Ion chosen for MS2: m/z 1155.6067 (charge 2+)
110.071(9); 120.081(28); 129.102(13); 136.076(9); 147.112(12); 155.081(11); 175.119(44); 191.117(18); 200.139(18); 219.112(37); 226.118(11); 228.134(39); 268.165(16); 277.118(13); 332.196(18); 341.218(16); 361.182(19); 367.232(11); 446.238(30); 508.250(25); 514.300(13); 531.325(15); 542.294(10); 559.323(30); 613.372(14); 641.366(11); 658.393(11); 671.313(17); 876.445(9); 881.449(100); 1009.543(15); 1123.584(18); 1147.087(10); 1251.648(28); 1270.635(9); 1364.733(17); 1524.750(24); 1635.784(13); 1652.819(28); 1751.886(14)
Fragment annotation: y1 = 175.12 | y3 = 361.18 | y4 = 508.25 | y5 = 671.31 | y7 = 881.45 | y8 = 1009.54 | y9 = 1123.58 | y10 = 1251.65 | y11 = 1364.73 | y12 = 1524.75 | y13 = 1652.82 | y14 = 1751.89 | y14 2+ = 876.45 | b2 = 219.11 | b3 = 332.20 | b4 = 446.24 | b5 = 559.32 | b6 = 658.39 | y13-NH3 = 1635.78 | b5-NH3 = 542.29 | b6-NH3 = 641.37 | a2 = 191.12 | a5 = 531.33 | precursor-NH3 2+ = 1147.09 | int LN-CO = 200.14 | int LN = 228.13 | int LNL = 341.22 | imm(F) = 120.08 | imm(Y) = 136.08
Likeliest peptide: AFLNLVQC[+57.0215]IQNKPLYFADR (confident)
Modified residues: carbamidomethylation on C8; Molecular formula: C106H164N28O28S; Calculated monoisotopic mass: 2309.1991 Da; Share of listed intensity explained: 84%; Cleavages seen: 15 of 18; Source protein: Annexin A2 (ANXA2, P07355); Residues: 255-273; Taxon: Homo sapiens; Residues the ladder does not order: A1-F2, P13-L14, A17-D18

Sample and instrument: Source organism: Homo sapiens. The sample: run type: fraction series; strain: MHCC97H; material: cells; health: hepatocellular carcinoma; method: Q Exactive, data-dependent LC-MS/MS. Fragment ions were generated by HCD.